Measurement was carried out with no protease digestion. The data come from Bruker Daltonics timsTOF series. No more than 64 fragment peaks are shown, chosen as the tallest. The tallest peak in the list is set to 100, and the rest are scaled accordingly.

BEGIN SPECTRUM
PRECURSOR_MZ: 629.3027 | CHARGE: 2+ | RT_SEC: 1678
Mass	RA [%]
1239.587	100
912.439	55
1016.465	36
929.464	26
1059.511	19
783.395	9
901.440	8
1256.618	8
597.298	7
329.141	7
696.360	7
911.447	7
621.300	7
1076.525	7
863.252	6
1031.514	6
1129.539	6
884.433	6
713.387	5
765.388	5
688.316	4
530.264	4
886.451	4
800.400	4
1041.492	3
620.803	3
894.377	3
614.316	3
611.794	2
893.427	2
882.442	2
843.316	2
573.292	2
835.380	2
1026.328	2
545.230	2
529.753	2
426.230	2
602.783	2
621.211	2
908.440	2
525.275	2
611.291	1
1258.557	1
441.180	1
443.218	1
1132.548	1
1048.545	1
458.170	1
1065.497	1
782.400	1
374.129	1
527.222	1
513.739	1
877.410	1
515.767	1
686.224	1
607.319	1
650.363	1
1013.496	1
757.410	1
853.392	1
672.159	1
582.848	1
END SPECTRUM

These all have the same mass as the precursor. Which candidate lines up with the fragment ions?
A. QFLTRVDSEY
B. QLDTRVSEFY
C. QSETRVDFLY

B. Looking at matched b and y ions, we get 2 for A, 10 for B and 2 for C.

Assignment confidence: confident, 99%
Marked peaks: 329.14 y2 | 441.18 b4-NH3 | 458.17 y3 | 527.22 y4-H2O | 529.75 b9-H2O++ | 530.26 b9-NH3++ | 545.23 y4 | 597.30 b5-NH3 | 614.32 b5 | 620.80 parent-NH3++ | 696.36 b6-NH3 | 713.39 b6 | 782.40 b7-H2O | 783.40 b7-NH3 | 800.40 b7 | 884.43 y7-NH3 | 901.44 y7 | 911.45 b8-H2O | 912.44 b8-NH3 | 929.46 b8 | 1016.47 y8 | 1048.55 a9 | 1059.51 b9-NH3 | 1076.53 b9 | 1129.54 y9